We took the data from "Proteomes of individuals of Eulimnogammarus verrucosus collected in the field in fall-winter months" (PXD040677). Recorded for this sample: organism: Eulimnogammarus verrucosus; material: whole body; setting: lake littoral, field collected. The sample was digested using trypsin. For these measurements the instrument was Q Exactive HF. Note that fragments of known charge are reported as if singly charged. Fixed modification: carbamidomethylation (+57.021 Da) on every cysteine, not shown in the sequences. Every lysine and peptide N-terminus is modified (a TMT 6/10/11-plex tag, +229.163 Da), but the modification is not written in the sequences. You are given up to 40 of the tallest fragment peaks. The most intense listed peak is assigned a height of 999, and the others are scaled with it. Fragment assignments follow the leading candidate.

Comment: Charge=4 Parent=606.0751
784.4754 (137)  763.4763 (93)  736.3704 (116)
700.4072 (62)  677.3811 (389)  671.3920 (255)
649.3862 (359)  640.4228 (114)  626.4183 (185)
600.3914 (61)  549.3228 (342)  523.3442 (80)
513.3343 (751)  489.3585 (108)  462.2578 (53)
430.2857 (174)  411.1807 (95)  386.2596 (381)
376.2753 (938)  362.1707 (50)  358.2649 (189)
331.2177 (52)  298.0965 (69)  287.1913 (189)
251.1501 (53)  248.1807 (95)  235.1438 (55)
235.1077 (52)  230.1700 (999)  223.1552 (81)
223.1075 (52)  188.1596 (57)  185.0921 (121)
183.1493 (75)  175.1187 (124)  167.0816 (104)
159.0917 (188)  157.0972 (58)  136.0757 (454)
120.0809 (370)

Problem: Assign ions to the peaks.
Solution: 376.2753 -> y1, 513.3343 -> y2, 626.4183 -> y3, 763.4763 -> y4, 462.2578 -> y5(2+), 287.1913 -> b1, 386.2596 -> b2, 549.3228 -> b3, 677.3811 -> b5, 358.2649 -> a2, 649.3862 -> a5, 157.0972 -> PS-28 internal, 167.0816 -> PS-18 internal, 185.0921 -> PS internal, 223.1552 -> HI-28 internal, 251.1501 -> HI internal, 298.0965 -> CH internal, 362.1707 -> VDF internal, 411.1807 -> LCH internal, 120.0809 -> Imm-F, 136.0757 -> Imm-Y, 230.1700 -> cleaved tag

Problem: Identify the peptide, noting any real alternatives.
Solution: GVYGAPSYVDFLCHIHK
Estimated probability: 99%

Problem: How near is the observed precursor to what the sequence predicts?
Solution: The calculated m/z is 606.0752, so the error is -0.2 ppm.

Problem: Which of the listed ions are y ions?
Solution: y1, y2, y3, y4 and y5.